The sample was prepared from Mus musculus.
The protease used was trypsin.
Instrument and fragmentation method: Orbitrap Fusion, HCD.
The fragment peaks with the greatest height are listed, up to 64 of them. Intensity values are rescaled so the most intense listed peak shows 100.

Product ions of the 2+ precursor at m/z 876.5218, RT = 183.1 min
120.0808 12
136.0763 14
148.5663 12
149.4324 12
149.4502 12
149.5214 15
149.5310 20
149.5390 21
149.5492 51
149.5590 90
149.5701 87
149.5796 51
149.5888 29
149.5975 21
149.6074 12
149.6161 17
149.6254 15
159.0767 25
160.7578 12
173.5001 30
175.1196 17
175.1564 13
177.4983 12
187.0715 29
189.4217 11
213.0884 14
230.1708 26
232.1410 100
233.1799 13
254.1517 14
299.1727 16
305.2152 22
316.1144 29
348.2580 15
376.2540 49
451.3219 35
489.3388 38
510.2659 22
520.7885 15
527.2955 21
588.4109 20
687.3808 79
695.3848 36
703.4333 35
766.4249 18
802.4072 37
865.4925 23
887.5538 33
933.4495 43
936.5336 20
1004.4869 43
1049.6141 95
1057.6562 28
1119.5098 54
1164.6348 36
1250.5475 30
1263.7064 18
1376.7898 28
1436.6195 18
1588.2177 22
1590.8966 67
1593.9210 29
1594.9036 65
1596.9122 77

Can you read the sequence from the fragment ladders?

Taking the precursor at m/z 876.5218 with its charge of 2+, we get a neutral mass of 1751.029 Da.

The y series goes from the C-terminus, and its starting value is water plus a proton (19.018):
y1 175.1196: +156.1018 = R
y? 527.2955: +352.1759 = residues not identified by this step
y? 695.3848: +168.0893 = a gap that may be A + P (this step gives no order)
y? 766.4249: +71.0401 = A
y? 865.4925: +99.0676 = V
y? 936.5336: +71.0411 = A
y? 1049.6141: +113.0805 = L/I
y? 1164.6348: +115.0207 = D
y? 1263.7064: +99.0716 = V
y? 1376.7898: +113.0834 = L/I
Mass difference, last y ion to MH+: 375.25 = A with the terminal +304.21

Reading from the N-terminal end, the b series starts at a proton (1.007):
b1 376.2540: +375.2467 = A with the terminal +304.21
b2 489.3388: +113.0848 = L/I
b3 588.4109: +99.0721 = V
b4 703.4333: +115.0224 = D
b6 887.5538: +184.1205 = a gap that may be A + L/I (this step gives no order)
b8 1057.6562: +170.1024 = a gap that may be A + V, or G + L/I (this step gives no order)

Combined: [+304.2071]-ALVDLAVA[168.0893 Da][352.1759 Da]R. These steps give only the mass of each gap. Read L as L or I.

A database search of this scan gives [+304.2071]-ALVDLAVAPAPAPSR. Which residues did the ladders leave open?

PA accounts for the 168.0893 gap (calc. 168.090).
PAPS accounts for the 352.1759 gap (calc. 352.175).
The whole peptide comes to 1751.027 Da, against 1751.029 measured.

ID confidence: confident, 99%
Labelled peaks: y11 = 1049.61 | b1 = 376.25 | b2 = 489.34 | y7 = 695.38 | y12 = 1164.63 | b4 = 703.43 | b6 = 887.55 | b8 = 1057.66 | y14 = 1376.79 | y9 = 865.49 | y5-NH3 = 510.27 | whole tag = 305.22 | y5 = 527.30 | y10 = 936.53 | b3 = 588.41 | y8 = 766.42 | y13 = 1263.71 | y1 = 175.12 | a1 = 348.26